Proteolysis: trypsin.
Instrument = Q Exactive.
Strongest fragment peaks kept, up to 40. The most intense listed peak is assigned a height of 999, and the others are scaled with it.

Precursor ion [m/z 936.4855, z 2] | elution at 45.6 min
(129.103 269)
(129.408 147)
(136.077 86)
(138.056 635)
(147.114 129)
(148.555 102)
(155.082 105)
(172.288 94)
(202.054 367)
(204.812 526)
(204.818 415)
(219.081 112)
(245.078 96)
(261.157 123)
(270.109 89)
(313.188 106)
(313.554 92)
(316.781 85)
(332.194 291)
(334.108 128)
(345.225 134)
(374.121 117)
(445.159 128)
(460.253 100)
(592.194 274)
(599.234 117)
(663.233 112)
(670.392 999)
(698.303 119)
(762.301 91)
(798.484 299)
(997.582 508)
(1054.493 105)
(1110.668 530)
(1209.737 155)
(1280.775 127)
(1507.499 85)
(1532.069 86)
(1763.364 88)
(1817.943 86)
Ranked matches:
1. AM[+15.9949]DEEAVIAQKPLQANK (confident)
Mods: oxidation on M2
Elemental formula: C79H134N22O28S
Calculated monoisotopic mass: 1870.9459 Da
Mass error: +5.7 ppm
Intensity explained: 62%
Bonds covered: 12 of 16
Measured neutral mass: 1870.956 Da
Order taken from the database: A1-M2, A9-Q10, P12-L13
Explained peaks: y1 (147.11), y2 (261.16), y3 (332.19), y4 (460.25), y6 (670.39), y7 (798.48), y9 (997.58), y10 (1110.67), y11 (1209.74), y12 (1280.78), b2 (219.08), b3 (334.11), b5 (592.19), b6 (663.23), b7 (762.30), y1-H2O (129.10), b2-CH4SO (155.08), b3-CH4SO (270.11), b6-CH4SO (599.23), b7-CH4SO (698.30), internal-DE (245.08), internal-IAQ (313.19), internal-DEE (374.12), internal-DEEA (445.16)